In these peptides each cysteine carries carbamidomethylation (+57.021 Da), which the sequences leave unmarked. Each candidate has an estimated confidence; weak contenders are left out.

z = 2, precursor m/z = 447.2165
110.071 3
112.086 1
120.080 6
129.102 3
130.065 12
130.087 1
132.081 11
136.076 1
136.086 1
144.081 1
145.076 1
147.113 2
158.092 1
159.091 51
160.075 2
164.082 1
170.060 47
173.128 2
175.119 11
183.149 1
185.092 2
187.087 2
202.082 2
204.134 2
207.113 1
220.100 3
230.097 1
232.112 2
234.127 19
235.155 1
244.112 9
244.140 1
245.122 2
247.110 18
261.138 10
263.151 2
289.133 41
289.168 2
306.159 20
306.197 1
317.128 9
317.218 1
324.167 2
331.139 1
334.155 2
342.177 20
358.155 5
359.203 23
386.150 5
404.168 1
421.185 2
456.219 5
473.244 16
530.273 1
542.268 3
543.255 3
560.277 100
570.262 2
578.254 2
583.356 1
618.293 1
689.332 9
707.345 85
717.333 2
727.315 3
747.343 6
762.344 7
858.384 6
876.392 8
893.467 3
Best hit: WFSNPSR
Probability: 99%
Modifications: none | Molecular formula: C41H56N12O11 | Precursor mass error: -0.8 ppm | Cleavages seen: 5 of 6 | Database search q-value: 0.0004 | Observed mass: 892.418 Da
Marked peaks: 112.09: imm R-NH3; 120.08: imm F; 158.09: y1-NH3; 159.09: imm W; 175.12: y1; 185.09: internal PS; 202.08: internal SN; 244.14: y2-H2O; 245.12: y2-NH3; 306.16: a2; 334.16: b2; 342.18: y3-NH3; 359.20: y3; 421.19: b3; 456.22: y4-NH3; 473.24: y4; 542.27: y5-H2O; 543.26: y5-NH3; 560.28: y5; 689.33: y6-H2O; 707.35: y6

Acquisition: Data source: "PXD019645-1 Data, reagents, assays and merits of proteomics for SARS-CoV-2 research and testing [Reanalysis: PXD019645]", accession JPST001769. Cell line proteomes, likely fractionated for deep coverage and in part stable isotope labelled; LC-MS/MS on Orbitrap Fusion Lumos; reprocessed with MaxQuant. Proteolysis was carried out with trypsin. Instrument: Orbitrap Fusion Lumos.